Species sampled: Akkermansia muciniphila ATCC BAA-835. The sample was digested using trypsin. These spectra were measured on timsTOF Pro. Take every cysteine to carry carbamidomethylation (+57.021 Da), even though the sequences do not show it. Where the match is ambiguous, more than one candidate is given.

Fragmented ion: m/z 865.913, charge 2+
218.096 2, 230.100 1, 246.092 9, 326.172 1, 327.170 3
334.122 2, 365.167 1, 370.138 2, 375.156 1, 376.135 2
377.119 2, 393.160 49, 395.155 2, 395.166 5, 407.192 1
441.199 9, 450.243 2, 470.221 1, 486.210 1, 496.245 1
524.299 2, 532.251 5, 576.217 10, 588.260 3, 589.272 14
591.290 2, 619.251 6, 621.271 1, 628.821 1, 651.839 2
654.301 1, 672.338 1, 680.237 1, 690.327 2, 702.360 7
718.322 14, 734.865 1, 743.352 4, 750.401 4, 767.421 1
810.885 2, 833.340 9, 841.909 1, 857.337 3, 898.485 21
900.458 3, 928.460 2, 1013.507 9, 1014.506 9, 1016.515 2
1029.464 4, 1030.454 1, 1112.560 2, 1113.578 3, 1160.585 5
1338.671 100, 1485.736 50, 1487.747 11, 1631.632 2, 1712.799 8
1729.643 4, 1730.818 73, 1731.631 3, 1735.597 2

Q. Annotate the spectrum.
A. {"a2": 218.10, "b2": 246.09, "internal PEV": 326.17, "a3": 365.17, "b3-H2O": 375.16, "b3-NH3": 376.14, "b3": 393.16, "internal PEVD": 441.20, "y4": 532.25, "y5": 589.27, "b5": 619.25, "a6": 690.33, "y6": 702.36, "b6": 718.32, "y13-NH3 2+": 734.87, "b7": 833.34, "y8": 898.49, "y9": 1013.51, "y9 isotope": 1014.51, "b9": 1029.46, "y10": 1112.56, "y12": 1338.67, "y13": 1485.74, "precursor": 1730.82}

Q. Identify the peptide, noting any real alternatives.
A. NMFPEVDPVLGPEMR
ID confidence: confident

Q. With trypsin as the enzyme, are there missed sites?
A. Zero missed sites.

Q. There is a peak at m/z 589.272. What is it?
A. At m/z 589.272: y5, corresponding to the last 5 residues (GPEMR), charge 1+.

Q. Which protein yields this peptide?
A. Carbamoyl phosphate synthase large chain (carB_2, A0A6N2T1A2), residues 890 to 904 (shared; other genes: 1).

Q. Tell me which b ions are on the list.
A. b2, b3, b5, b6, b7 and b9.